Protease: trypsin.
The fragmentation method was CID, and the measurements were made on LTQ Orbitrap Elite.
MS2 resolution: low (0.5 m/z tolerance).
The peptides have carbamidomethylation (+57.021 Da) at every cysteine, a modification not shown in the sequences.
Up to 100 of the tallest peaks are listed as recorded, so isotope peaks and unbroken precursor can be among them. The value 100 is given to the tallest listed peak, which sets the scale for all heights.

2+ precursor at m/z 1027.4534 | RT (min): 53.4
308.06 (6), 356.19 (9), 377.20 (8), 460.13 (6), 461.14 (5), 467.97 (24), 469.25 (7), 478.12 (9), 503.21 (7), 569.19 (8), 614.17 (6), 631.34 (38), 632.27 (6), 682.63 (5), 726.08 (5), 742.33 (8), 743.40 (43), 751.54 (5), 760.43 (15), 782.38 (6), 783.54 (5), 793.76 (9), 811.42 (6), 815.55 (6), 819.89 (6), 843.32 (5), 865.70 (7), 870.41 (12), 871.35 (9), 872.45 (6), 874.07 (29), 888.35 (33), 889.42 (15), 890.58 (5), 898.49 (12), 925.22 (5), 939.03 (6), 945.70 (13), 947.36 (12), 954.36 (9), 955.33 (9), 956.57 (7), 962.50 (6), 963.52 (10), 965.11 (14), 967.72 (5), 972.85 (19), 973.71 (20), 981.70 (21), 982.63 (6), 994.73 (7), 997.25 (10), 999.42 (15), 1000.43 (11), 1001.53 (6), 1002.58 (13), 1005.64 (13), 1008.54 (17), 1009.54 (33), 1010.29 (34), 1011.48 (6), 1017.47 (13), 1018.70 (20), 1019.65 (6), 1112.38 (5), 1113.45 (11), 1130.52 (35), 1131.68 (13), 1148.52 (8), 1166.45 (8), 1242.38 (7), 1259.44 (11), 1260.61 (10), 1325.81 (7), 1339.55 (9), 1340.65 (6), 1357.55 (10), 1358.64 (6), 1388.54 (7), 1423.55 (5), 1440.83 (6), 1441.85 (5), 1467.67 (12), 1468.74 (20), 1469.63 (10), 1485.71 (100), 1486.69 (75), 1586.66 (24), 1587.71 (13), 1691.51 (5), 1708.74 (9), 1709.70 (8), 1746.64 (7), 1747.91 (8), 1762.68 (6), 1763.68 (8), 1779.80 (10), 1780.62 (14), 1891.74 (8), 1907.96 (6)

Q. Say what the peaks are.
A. 631.34 = y5 | 760.43 = y6 | 888.35 = y7 | 1017.47 = y8 | 1130.52 = y9 | 1259.44 = y10 | 1388.54 = y11 | 1485.71 = y12 | 743.40 = y12^2 | 1586.66 = y13 | 793.76 = y13^2 | 1746.64 = y14 | 874.07 = y14^2 | 947.36 = y15^2 | 308.06 = b2 | 467.97 = b3 | 569.19 = b4 | 1166.45 = b9 | 1423.55 = b11 | 1708.74 = b13 | 1779.80 = b14 | 954.36 = b15^2 | 742.33 = y6-H2O | 870.41 = y7-H2O | 999.42 = y8-H2O | 1113.45 = y9-NH3 | 1467.67 = y12-H2O | 1468.74 = y12-NH3 | 1148.52 = b9-H2O | 1762.68 = b14-NH3 | 1018.70 = parent-H2O^2 | 632.27 = y5+i | 889.42 = y7+i | 1131.68 = y9+i | 1260.61 = y10+i | 1469.63 = y12-NH3+i | 1486.69 = y12+i | 1587.71 = y13+i | 1709.70 = b13+i | 1763.68 = b14-NH3+i

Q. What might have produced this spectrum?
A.
* CFCTPEELEQEREAQK, 99%

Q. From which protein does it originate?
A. Glutamate--tRNA ligase (gltX, A0A7V9Z9Y7), residues 108 to 123.

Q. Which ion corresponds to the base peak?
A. The peak at m/z 1485.71 comes from y12, that is, the last 12 residues (PEELEQEREAQK), charge 1+.

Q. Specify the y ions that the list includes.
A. y5, y6, y7, y8, y9, y10, y11, y12, y13, y14 and y15.

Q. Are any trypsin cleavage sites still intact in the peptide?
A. Cleavage was missed after R12, for a total of 1.